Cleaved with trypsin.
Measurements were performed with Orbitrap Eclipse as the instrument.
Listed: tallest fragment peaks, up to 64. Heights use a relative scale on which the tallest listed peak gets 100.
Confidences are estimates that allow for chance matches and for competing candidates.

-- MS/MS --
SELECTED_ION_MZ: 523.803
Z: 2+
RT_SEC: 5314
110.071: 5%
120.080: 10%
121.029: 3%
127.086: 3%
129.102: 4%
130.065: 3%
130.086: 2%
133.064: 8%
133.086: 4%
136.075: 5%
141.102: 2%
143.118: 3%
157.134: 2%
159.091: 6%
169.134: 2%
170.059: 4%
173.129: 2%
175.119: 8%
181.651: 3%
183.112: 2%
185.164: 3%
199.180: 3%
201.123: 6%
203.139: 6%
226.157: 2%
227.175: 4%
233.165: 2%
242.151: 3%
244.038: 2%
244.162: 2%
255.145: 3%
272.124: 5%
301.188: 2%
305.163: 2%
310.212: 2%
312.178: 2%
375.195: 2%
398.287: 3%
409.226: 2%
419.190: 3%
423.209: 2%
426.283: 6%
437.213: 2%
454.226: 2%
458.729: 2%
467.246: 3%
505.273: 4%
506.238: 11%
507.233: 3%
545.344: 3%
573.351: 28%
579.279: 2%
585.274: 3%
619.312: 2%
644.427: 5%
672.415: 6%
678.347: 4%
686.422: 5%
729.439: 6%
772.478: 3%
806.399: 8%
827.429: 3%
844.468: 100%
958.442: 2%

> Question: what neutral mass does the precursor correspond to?
(m/z − 1.00728) × 2 = 1045.591 Da.

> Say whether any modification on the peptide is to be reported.
No, none.

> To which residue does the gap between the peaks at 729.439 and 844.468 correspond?
Peak-to-peak difference 115.029; matches aspartate (D), residue mass 115.027.

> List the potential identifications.
RIGVFVGDIA 98%

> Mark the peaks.
b8 844.468, b5 573.351, Imm-F 120.080, b4 426.283, b6 672.415, b7 729.439, y2 203.139, internal VGD 272.124, a6 644.427, internal FVGD 419.190, a4 398.287

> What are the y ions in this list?
y2.

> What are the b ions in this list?
b4, b5, b6, b7 and b8.